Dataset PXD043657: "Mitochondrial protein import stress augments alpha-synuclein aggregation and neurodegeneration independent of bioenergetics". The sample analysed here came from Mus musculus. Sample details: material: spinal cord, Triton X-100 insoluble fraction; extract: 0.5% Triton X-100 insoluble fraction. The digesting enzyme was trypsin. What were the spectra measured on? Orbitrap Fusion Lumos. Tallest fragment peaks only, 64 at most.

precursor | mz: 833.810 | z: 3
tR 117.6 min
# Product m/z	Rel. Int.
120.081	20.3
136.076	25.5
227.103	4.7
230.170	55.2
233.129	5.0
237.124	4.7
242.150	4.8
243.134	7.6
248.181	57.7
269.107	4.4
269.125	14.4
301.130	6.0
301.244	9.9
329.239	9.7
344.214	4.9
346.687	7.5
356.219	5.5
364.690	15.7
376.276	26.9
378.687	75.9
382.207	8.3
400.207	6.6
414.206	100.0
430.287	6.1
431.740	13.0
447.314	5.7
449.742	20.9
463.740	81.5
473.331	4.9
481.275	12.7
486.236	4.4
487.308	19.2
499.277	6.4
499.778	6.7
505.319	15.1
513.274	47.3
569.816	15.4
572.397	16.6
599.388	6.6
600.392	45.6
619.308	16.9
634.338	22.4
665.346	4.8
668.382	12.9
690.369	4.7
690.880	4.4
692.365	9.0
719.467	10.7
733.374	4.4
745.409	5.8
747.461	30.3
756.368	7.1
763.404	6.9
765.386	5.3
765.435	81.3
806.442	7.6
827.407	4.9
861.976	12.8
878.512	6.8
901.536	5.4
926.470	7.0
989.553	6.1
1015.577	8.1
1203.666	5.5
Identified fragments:
mz,ion
376.28,y1
505.32,y2
668.38,y3
765.44,y4
878.51,y5
344.21,b1
619.31,b4
756.37,b5
378.69,b5 2+
827.41,b6
414.21,b6 2+
926.47,b7
463.74,b7 2+
513.27,b8 2+
569.82,b9 2+
634.34,b10 2+
690.88,b11 2+
487.31,y2-H2O
989.55,y6-NH3
692.37,b5-CH4SO
763.40,b6-CH4SO
1203.67,b10-CH4SO
242.15,int. LQ
243.13,int. LE
356.22,int. LEL
136.08,immonium Y
230.17,cleaved tag
Proposed peptide: [+229.1629]-NM[+15.9949]GAHAVVLELLQIPYEK[+229.1629] (confident)
Mods: a TMT 6/10/11-plex tag on the N-terminus, oxidation on M2 and a TMT 6/10/11-plex tag on K18 | Chemical formula: C108[13C]8H189N25[15N]2O31S | Share of listed intensity explained: 61% | Cleavages seen: 14 of 17 | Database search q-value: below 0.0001 | Protein: Inositol 1,4,5-trisphosphate-gated calcium channel ITPR1 (Itpr1, P11881) | Residues: 1207-1224 | Organism: Mus musculus | Neutral mass: 2498.408 Da | Stretches of unproven order: M2-A4, L12-Q13